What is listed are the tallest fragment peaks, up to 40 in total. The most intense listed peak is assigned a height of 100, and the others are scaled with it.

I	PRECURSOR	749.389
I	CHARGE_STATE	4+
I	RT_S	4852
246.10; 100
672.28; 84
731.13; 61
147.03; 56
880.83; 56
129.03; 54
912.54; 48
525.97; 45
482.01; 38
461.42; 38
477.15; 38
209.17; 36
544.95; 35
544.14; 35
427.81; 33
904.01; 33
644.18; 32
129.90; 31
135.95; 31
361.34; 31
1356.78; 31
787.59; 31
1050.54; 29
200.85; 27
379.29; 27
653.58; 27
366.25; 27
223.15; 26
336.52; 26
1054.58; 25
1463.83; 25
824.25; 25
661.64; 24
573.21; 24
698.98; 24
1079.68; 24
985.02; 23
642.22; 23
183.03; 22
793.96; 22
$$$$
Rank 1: AHTSFQISLSVSYIGSRPASNM[Oxidation]AIVDVK, strong
Molecular formula: C131H212N36O42S | Theoretical neutral mass: 2993.5281 Da | Matched intensity: 45% | Bonds covered: 10 of 27 | From protein: Alpha-2-macroglobulin (A2M, Q7SIH1) | Location: 1394-1421 | Neutral mass: 2993.527 Da
Marked peaks:
mz,ion
129.03,y(1)-H2O
135.95,immonium Y
147.03,y(1)
209.17,b(2)
246.10,y(2)
336.52,b(6) 2+
544.14,b(5)
573.21,y(5)
644.18,y(6)
672.28,b(6)
731.13,y(14) 2+
787.59,y(15) 2+
912.54,y(17) 2+
1054.58,b(10)-H2O

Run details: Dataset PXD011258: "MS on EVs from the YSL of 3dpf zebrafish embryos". The sample analysed here came from Danio rerio. Protease for the digest: trypsin. Peptides were fragmented with HCD and the spectra were recorded on LTQ Orbitrap. MS2 resolution: low (0.5 m/z tolerance).